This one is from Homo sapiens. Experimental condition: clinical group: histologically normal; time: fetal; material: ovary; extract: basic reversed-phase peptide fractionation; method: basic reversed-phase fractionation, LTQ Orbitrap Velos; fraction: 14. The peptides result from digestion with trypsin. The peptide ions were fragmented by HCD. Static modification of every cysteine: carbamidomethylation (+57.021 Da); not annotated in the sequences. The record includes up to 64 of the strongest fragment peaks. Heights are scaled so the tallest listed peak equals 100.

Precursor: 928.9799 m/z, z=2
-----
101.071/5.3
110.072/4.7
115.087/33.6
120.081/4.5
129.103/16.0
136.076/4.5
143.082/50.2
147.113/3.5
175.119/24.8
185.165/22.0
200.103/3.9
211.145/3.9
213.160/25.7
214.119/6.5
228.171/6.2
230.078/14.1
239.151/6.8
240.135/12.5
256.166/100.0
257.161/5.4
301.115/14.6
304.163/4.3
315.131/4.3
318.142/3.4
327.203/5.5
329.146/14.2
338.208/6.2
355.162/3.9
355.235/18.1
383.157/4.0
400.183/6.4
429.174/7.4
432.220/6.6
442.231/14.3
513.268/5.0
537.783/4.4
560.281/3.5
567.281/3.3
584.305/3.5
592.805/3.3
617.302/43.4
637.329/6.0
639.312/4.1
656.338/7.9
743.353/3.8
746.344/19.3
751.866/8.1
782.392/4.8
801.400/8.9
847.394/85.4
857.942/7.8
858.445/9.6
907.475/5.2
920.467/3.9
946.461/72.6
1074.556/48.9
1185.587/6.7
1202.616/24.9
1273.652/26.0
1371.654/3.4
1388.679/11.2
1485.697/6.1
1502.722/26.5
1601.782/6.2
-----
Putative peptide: (carb)-VLVNDAQKVTEGQQER - high
Calculated monoisotopic mass: 1855.9388 Da | Precursor error: +3.5 ppm | Explained intensity: 89% | Organism: Homo sapiens
Annotated peaks: {"256.166": "b_2+", "847.394": "y_7+", "946.461": "y_8+", "143.082": "b_1+", "1074.556": "y_9+", "617.302": "y_5+", "115.087": "a_1+", "1502.722": "y_13+", "1273.652": "y_11+", "213.160": "internal LV", "1202.616": "y_10+", "175.119": "y_1+", "185.165": "internal LV-CO", "746.344": "y_6+", "355.235": "b_3+", "301.115": "internal NDA", "442.231": "internal LVND", "329.146": "internal VND", "230.078": "internal ND", "1388.679": "y_12+", "858.445": "y_15++ M+1", "801.400": "y_14++", "751.866": "y_13++", "857.942": "y_15++", "429.174": "internal NDAQ", "1185.587": "y_10-NH3+", "432.220": "y_3+", "214.119": "internal VN", "400.183": "internal VNDA", "1601.782": "y_14+", "228.171": "a_2+", "1485.697": "y_13-NH3+", "637.329": "y_11++", "327.203": "internal LVN", "257.161": "internal QK", "101.071": "immonium Q", "537.783": "y_9++", "315.131": "internal DAQ", "304.163": "y_2+", "200.103": "internal AQ", "920.467": "parent-NH3++", "743.353": "y_13-NH3++", "560.281": "y_4+", "584.305": "b_5+", "1371.654": "y_12-NH3+", "592.805": "y_10-H2O++", "567.281": "b_5-NH3+"}